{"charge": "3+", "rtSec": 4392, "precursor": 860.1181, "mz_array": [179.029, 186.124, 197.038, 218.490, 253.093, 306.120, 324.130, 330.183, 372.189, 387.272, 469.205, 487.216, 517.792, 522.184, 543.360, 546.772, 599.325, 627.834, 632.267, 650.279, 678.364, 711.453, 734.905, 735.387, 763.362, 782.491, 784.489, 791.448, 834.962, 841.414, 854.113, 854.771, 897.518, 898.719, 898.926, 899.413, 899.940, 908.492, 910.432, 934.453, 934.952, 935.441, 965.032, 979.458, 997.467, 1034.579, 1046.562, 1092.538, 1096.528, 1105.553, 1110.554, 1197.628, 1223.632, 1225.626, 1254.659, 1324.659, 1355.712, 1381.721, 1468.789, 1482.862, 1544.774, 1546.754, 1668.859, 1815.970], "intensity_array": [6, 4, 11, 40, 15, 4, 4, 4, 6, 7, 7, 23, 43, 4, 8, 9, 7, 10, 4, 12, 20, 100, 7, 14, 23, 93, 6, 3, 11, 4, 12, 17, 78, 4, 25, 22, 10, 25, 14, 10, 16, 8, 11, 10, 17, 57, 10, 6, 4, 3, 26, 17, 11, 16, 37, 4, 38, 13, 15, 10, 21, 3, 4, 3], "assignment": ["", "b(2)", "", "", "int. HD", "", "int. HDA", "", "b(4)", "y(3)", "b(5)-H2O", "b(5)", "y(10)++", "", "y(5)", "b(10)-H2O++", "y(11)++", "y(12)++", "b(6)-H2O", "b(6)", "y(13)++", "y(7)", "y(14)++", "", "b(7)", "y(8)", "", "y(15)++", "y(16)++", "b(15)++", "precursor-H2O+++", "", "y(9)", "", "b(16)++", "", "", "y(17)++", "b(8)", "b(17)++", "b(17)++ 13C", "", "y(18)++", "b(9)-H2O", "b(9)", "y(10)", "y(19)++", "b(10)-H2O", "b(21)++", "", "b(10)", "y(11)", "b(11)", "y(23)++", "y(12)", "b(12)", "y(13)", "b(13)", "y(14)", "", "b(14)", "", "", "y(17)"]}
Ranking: {"KGGEDYIFSLLTGYHDAPAGVVLR": "99%"}
Formula: C118H180N30O35; Intensity explained: 84%; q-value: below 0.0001; From protein: Cytochrome c1, heme protein, mitochondrial (Cyt-c1, Q9VRL0); Neutral mass: 2577.332 Da; Residues the ladder does not order: G3-E4, P18-A19, G20-V21, V22-R24

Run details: Sample source (organism): Drosophila melanogaster. Sample conditions: material: flight muscle. The digest was prepared with trypsin. Instrument used: Q Exactive HF. Fragmentation used: HCD.